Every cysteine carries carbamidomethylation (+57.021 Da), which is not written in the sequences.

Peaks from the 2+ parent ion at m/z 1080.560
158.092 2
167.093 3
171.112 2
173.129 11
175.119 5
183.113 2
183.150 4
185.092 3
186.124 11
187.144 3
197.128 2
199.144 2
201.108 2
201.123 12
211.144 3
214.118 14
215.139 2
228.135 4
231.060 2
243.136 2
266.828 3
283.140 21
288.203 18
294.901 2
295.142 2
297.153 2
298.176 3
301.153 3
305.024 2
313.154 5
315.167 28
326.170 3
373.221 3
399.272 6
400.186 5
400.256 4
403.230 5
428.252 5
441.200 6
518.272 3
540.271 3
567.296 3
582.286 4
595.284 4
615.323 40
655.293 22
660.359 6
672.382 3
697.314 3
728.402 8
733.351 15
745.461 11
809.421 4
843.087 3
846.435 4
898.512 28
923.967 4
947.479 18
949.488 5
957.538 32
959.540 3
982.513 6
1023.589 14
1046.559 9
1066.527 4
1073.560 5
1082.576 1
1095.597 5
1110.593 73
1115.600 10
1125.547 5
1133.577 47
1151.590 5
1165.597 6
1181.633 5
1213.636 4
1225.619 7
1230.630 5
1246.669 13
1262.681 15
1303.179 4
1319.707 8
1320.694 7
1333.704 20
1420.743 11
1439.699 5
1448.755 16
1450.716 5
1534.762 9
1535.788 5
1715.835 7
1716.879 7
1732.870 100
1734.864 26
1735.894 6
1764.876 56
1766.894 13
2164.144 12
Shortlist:
1) SLNLPTNSSISVTLSQDDLR (prob. 99%)
Formula: C90H154N26O35
Calculated mass: 2159.1070 Da
Intensity explained: 41%
Bonds covered: 15 of 19
Source protein: Diphosphomevalonate decarboxylase (MVD, A0A1D8PC43)
Position in protein: 24-43
Taxon: Candida albicans
Observed mass: 2159.105 Da
Assignments:
158.09  y1-NH3
173.13  a2
175.12  y1
183.11  b2-H2O
201.12  b2
288.20  y2
295.14  int. PTN-H2O
297.15  b3-H2O
313.15  int. PTN
315.17  b3
400.19  int. PTNS
400.26  a4
403.23  y3
428.25  b4
567.30  y10^2
615.32  y11-NH3^2
733.35  y6
809.42  b8-H2O
846.44  y7
947.48  y8
1046.56  y9
1133.58  y10
1213.64  b12
1246.67  y11
1333.70  y12
1420.74  y13
1534.76  y14
1715.84  y16-NH3
1732.87  y16

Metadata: The sample derives from Candida albicans. Sample conditions: strain: T0; genotype: wild type; material: cells; medium: YPD; time: exponential phase (OD 1.0-1.5). Protease used: trypsin. Acquisition instrument: Q Exactive.